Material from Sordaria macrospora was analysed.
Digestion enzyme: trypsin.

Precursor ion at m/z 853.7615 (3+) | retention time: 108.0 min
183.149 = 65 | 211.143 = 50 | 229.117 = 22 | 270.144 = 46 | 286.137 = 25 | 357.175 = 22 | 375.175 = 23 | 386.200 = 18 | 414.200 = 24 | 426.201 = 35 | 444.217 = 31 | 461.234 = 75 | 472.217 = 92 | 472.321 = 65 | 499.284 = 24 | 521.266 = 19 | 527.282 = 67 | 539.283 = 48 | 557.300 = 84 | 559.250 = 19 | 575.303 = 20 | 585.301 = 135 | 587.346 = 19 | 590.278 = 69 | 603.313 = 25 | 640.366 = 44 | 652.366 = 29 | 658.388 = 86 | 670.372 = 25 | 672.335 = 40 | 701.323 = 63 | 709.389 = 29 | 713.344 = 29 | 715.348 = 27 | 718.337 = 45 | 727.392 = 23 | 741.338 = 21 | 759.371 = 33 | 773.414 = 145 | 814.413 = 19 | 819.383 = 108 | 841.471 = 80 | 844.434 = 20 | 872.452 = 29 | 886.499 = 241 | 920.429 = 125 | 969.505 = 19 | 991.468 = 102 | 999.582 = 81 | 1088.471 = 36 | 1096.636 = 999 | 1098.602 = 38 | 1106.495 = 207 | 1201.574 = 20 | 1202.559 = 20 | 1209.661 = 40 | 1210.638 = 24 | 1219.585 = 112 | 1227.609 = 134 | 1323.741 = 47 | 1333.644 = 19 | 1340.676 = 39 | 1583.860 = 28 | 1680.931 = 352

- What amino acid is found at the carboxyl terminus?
  Lysine (K)

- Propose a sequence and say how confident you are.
  LGDAGILSLEEEIIDATTQEGQEK
Estimated confidence: firm, 99%

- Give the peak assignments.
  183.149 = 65 none | 211.143 = 50 none | 229.117 = 22 none | 270.144 = 46 none | 286.137 = 25 b3+ | 357.175 = 22 b4+ | 375.175 = 23 none | 386.200 = 18 y3-H2O+ | 414.200 = 24 b5+ | 426.201 = 35 none | 444.217 = 31 none | 461.234 = 75 y4+ | 472.217 = 92 none | 472.321 = 65 none | 499.284 = 24 a6+ | 521.266 = 19 none | 527.282 = 67 b6+ | 539.283 = 48 none | 557.300 = 84 none | 559.250 = 19 none | 575.303 = 20 none | 585.301 = 135 none | 587.346 = 19 none | 590.278 = 69 y5+ | 603.313 = 25 none | 640.366 = 44 b7+ | 652.366 = 29 none | 658.388 = 86 none | 670.372 = 25 none | 672.335 = 40 none | 701.323 = 63 none | 709.389 = 29 b8-H2O+ | 713.344 = 29 none | 715.348 = 27 none | 718.337 = 45 y6+ | 727.392 = 23 b8+ | 741.338 = 21 none | 759.371 = 33 none | 773.414 = 145 none | 814.413 = 19 none | 819.383 = 108 y7+ | 841.471 = 80 none | 844.434 = 20 none | 872.452 = 29 none | 886.499 = 241 none | 920.429 = 125 y8+ | 969.505 = 19 none | 991.468 = 102 y9+ | 999.582 = 81 none | 1088.471 = 36 y10-H2O+ | 1096.636 = 999 none | 1098.602 = 38 none | 1106.495 = 207 y10+ | 1201.574 = 20 y11-H2O+ | 1202.559 = 20 y11-NH3+ | 1209.661 = 40 none | 1210.638 = 24 none | 1219.585 = 112 y11+ | 1227.609 = 134 b12+ | 1323.741 = 47 none | 1333.644 = 19 none | 1340.676 = 39 b13+ | 1583.860 = 28 none | 1680.931 = 352 none

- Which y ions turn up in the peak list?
  y4, y5, y6, y7, y8, y9, y10 and y11.

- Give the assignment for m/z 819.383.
  For m/z 819.383, the assignment is y7+: the last 7 residues (TQEGQEK), charge 1+.

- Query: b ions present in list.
  b3, b4, b5, b6, b7, b8, b12 and b13.

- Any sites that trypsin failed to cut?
  No missed sites.